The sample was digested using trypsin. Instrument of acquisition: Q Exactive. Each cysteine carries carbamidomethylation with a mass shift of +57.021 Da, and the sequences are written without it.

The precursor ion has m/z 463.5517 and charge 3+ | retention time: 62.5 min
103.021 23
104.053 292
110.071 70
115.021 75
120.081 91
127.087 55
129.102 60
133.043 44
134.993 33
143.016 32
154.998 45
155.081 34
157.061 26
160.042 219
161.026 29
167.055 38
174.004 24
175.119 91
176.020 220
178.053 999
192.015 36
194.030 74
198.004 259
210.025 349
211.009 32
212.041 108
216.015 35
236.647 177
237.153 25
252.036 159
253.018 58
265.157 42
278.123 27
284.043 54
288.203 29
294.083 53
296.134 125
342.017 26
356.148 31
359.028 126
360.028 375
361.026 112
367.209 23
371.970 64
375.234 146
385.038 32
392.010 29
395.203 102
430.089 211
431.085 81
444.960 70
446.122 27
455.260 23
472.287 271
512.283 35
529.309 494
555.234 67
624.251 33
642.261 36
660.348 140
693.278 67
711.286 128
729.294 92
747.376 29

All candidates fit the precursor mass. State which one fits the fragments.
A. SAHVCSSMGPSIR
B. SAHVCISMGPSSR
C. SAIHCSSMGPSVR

A

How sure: 99%
Matched peaks: 104.053 is immonium M; 110.071 is immonium H; 133.043 is immonium C(cam); 175.119 is y1; 236.647 is y4++; 265.157 is y5++; 278.123 is b5++; 288.203 is y2; 296.134 is b3; 356.148 is b7-H2O++; 367.209 is a4; 375.234 is y3; 395.203 is b4; 455.260 is y4-NH3; 472.287 is y4; 512.283 is y5-NH3; 529.309 is y5; 555.234 is b5; 624.251 is b6-H2O; 642.261 is b6; 660.348 is y6; 711.286 is b7-H2O; 729.294 is b7; 747.376 is y7